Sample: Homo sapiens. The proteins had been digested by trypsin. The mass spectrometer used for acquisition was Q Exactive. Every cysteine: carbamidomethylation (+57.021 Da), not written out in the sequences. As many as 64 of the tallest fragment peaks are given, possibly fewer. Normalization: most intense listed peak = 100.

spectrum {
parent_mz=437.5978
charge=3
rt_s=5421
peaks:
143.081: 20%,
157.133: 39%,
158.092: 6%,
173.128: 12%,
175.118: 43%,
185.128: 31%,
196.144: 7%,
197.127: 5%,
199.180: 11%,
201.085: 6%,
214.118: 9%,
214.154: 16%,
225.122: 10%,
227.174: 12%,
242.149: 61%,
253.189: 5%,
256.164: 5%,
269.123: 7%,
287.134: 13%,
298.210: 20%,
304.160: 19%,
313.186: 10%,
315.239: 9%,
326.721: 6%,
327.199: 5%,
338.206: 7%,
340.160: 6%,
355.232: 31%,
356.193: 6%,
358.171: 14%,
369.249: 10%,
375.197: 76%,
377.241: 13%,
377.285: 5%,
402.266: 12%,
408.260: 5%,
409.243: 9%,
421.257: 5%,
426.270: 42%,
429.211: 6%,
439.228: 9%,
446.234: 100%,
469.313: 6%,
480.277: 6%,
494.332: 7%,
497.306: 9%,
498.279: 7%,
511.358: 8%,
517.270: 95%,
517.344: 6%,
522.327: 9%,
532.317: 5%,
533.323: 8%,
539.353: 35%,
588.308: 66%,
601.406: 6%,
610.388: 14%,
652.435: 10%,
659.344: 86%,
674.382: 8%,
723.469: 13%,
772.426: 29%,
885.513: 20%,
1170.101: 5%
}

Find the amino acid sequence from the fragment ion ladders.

The neutral mass calculated from the precursor m/z 437.5978 and charge 3+ is 1309.772 Da.

From a start of water plus a proton (19.018), the y ions read from the C-terminal end:
y1 175.118: +156.100 = R
y2 304.160: +129.042 = E
y3 375.197: +71.037 = A
y4 446.234: +71.037 = A
y5 517.270: +71.036 = A
y6 588.308: +71.038 = A
y7 659.344: +71.036 = A
y8 772.426: +113.082 = L/I
y9 885.513: +113.087 = L/I
From the last y ion to the whole peptide (MH+): 425.27 = an open gap

With a proton (1.007) as the starting point, the b ladder from the N-terminus reads:
b2 185.128: +184.121 = possibly A + L/I (order not shown)
b3 298.210: +113.082 = L/I
b4 426.270: +128.060 = Q
b5 539.353: +113.083 = L/I
b6 652.435: +113.082 = L/I
b7 723.469: +71.034 = A

What the steps support is <gap 184.121>LQLLAAAAAER; they leave the rest open. I and L are not distinguished.

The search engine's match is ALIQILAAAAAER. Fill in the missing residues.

184.121 = AL (calculated 184.121)
Calculated mass 1309.772 Da; observed 1309.772 Da.

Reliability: near certain, 99%
Ions assigned: 143.08 (internal AA), 157.13 (a2), 158.09 (y1-NH3), 175.12 (y1), 185.13 (b2), 199.18 (internal LI-CO), 201.09 (internal AE), 214.12 (internal AAA), 214.15 (internal IQ-CO), 227.17 (internal LI), 242.15 (internal IQ), 256.16 (internal LAA), 287.13 (y2-NH3), 298.21 (b3), 304.16 (y2), 327.20 (internal LAAA), 355.23 (internal LIQ), 358.17 (y3-NH3), 369.25 (internal ILAA), 375.20 (y3), 408.26 (b4-H2O), 409.24 (b4-NH3), 426.27 (b4), 429.21 (y4-NH3), 446.23 (y4), 498.28 (y10-H2O^2+), 511.36 (a5), 517.27 (y5), 522.33 (b5-NH3), 539.35 (b5), 588.31 (y6), 652.44 (b6), 659.34 (y7), 723.47 (b7), 772.43 (y8), 885.51 (y9)